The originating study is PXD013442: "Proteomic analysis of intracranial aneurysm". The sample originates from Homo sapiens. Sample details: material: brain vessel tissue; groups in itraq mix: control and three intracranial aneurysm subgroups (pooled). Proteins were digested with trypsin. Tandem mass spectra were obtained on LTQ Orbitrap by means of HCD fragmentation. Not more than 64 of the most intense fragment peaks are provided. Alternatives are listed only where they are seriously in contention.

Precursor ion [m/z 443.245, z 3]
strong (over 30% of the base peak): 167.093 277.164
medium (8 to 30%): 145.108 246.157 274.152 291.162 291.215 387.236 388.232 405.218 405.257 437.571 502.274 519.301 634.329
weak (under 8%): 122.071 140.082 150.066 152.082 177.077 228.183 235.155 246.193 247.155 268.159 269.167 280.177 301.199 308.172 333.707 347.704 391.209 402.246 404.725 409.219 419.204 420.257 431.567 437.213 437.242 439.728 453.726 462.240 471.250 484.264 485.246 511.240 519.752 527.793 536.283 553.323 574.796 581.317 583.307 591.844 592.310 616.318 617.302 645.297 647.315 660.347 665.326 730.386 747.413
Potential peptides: {"[iTRAQ4plex]-ELH[Carbamidomethyl]LDNNK[iTRAQ4plex]": 0.90}
Molecular formula: C51[13C]6H94N16[15N]2O18 | Monoisotopic mass: 1326.7135 Da | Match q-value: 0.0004 | Observed mass: 1326.713 Da
Ion assignments: 291.16 b3 2+; 405.22 b5 2+; 291.22 y1; 519.30 y3; 274.15 b1; 634.33 y4; 145.11 intact tag; 405.26 y2; 437.57 parent-NH3 3+; 387.24 b2; 388.23 y2-NH3; 246.16 a1; 502.27 y3-NH3; 280.18 int(LH[Carbamidomethyl]-CO); 747.41 y5; 308.17 int(LH[Carbamidomethyl]); 462.24 b6 2+; 617.30 y4-NH3; 437.24 parent-H2O 3+; 581.32 b3; 453.73 b6-NH3 2+; 471.25 y6 2+; 730.39 y5-NH3; 347.70 b4 2+; 553.32 a3; 527.79 y7 2+; 536.28 int(LH[Carbamidomethyl]LD); 616.32 y4-H2O